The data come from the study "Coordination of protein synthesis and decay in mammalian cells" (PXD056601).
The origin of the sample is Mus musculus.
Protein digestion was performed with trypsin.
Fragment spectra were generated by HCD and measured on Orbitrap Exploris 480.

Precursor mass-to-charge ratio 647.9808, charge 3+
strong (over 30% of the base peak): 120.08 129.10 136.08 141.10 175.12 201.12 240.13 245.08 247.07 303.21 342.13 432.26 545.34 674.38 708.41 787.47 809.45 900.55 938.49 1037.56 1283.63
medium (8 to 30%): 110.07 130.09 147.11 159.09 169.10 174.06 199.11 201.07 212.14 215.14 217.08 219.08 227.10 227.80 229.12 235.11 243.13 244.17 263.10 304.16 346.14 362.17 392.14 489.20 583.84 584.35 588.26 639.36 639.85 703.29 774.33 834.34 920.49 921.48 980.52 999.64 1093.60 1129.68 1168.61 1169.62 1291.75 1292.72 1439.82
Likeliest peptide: APEDFVDMVETYLKER
Confidence: 0.99
Mods: none | Monoisotopic mass: 1940.9190 Da | Precursor mass error: +0.8 ppm | Explained intensity: 64% | Backbone bonds with an ion: 11 of 15 | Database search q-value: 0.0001 | Source protein: GTP-binding protein 8 (Gtpbp8, Q9CY28) | Taxon: Mus musculus | Neutral mass: 1940.921 Da | Residues the ladder does not order: A1-P2, E3-V6
Peak labels: imm(F) = 120.08, imm(Y) = 136.08, a2 = 141.10, b2 = 169.10, y1 = 175.12, PE-28 internal = 199.11, VE-28 internal = 201.12, ED-28 internal = 217.08, DM-28 internal = 219.08, PE internal = 227.10, VE internal = 229.12, DF-28 internal = 235.11, ED internal = 245.08, DM internal = 247.07, DF internal = 263.10, y2 = 304.16, PED internal = 342.13, VDM internal = 346.14, DFV internal = 362.17, y3 = 432.26, PEDF internal = 489.20, y4 = 545.34, PEDFVD internal = 703.29, y5 = 708.41, b7 = 774.33, y6 = 809.45, y7-18 = 920.49, y7 = 938.49, y8 = 1037.56, y9 = 1168.61, y9+i = 1169.62, y10 = 1283.63